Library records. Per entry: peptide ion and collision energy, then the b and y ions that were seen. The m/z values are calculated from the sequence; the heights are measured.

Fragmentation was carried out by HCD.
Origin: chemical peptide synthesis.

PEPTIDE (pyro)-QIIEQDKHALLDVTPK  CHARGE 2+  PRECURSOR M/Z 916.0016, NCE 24
<peaks>
147.113|4 y1
244.166|100 y2
338.207|8 b3
345.213|33 y3
444.282|42 y4
467.250|7 b4
497.290|2 y9^2+
559.309|16 y5
561.338|11 y10^2+
580.309|1 b10^2+
595.309|2 b5
618.851|3 y11^2+
672.393|8 y6
682.880|13 y12^2+
694.364|8 b12^2+
710.336|7 b6
743.899|5 b13^2+
747.402|14 y13^2+
794.422|29 b14^2+
803.944|8 y14^2+
838.430|2 b7
842.949|5 b15^2+
856.514|15 y8
975.489|3 b8
993.573|28 y9
1046.526|7 b9
1121.668|9 y10
1159.611|6 b10
1236.695|5 y11
1272.695|8 b11
1364.753|2 y12
1387.722|25 b12
1486.790|12 b13
1587.838|25 b14
</peaks>

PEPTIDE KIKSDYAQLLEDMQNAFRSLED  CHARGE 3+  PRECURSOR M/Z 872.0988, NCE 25
<peaks>
263.087|50 y2
524.295|100 b9^2+
580.837|100 b10^2+
619.305|100 y5
645.359|50 b11^2+
702.872|100 b12^2+
766.373|100 y6
832.422|100 b14^2+
889.443|50 b15^2+
924.962|50 b16^2+
951.453|100 y8
1076.546|100 b18^2+
1176.604|100 b20^2+
</peaks>

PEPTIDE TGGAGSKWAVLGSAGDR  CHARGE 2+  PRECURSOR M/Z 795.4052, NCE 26
<peaks>
175.119|17 y1
559.283|17 b7
562.258|33 y6
675.342|50 y7
716.371|17 y15^2+
744.881|17 y16^2+
745.363|33 b8
774.410|33 y8
845.448|67 y9
915.468|17 b10
1031.527|100 y10
1159.622|17 y11
</peaks>

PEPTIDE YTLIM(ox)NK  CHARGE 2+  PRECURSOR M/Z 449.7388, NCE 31
<peaks>
147.113|5 y1
261.156|30 y2
265.118|40 b2
317.683|5 y5^2+
408.191|65 y3
521.275|70 y4
634.359|100 y5
735.407|58 y6
</peaks>

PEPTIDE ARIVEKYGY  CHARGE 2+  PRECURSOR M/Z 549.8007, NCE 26
<peaks>
182.081|18 y1
228.146|9 b2
239.103|35 y2
341.230|5 b3
349.221|5 b6^2+
402.166|36 y3
430.753|93 b7^2+
440.298|16 b4
459.264|65 b8^2+
530.261|11 y4
569.341|34 b5
659.304|11 y5
697.436|100 b6
758.372|4 y6
860.499|29 b7
871.456|8 y7
917.520|6 b8
</peaks>

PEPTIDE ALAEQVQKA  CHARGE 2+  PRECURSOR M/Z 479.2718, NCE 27
<peaks>
185.128|49 b2
218.150|20 y2
256.166|11 b3
346.208|9 y3
385.208|4 b4
387.211|6 y7^2+
434.748|2 b8^2+
443.753|7 y8^2+
445.277|9 y4
513.267|4 b5
573.336|14 y5
612.335|6 b6
702.378|24 y6
740.394|4 b7
773.415|100 y7
886.499|3 y8
</peaks>

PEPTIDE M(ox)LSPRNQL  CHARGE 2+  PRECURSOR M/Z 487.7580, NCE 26
<peaks>
132.102|3 y1
261.127|53 b2
314.182|3 y5^2+
348.159|22 b3
357.698|3 y6^2+
358.181|1 b6^2+
422.211|13 b7^2+
530.305|2 y4
601.313|2 b5
627.357|76 y5
714.389|100 y6
827.473|10 y7
843.414|5 b7
</peaks>

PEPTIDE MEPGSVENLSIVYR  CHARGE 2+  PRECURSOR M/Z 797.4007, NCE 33
<peaks>
175.119|8 y1
261.090|12 b2
338.182|8 y2
437.251|10 y3
550.335|5 y4
637.367|31 y5
667.359|100 y12^2+
750.451|13 y6
864.494|26 y7
993.536|41 y8
1092.605|15 y9
1179.637|13 y10
1236.658|20 y11
1333.711|28 y12
</peaks>

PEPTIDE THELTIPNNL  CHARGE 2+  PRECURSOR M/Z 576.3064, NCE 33
<peaks>
132.102|34 y1
239.114|48 b2
246.145|16 y2
360.188|9 y3
368.156|55 b3
457.241|64 y4
481.241|48 b4
582.288|83 b5
695.372|100 b6
906.468|17 b8
1020.511|12 b9
</peaks>

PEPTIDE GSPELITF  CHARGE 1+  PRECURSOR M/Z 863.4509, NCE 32
<peaks>
242.114|8 b3
267.134|21 y2
371.156|55 b4
484.240|100 b5
597.324|23 b6
698.372|15 b7
719.397|11 y6
</peaks>

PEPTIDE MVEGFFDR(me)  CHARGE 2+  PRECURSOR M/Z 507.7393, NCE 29
<peaks>
189.135|11 y1
231.116|23 b2
299.653|2 y4^2+
304.162|4 y2
360.159|3 b3
451.230|10 y3
598.298|7 y4
655.320|38 y5
784.362|100 y6
883.431|18 y7
</peaks>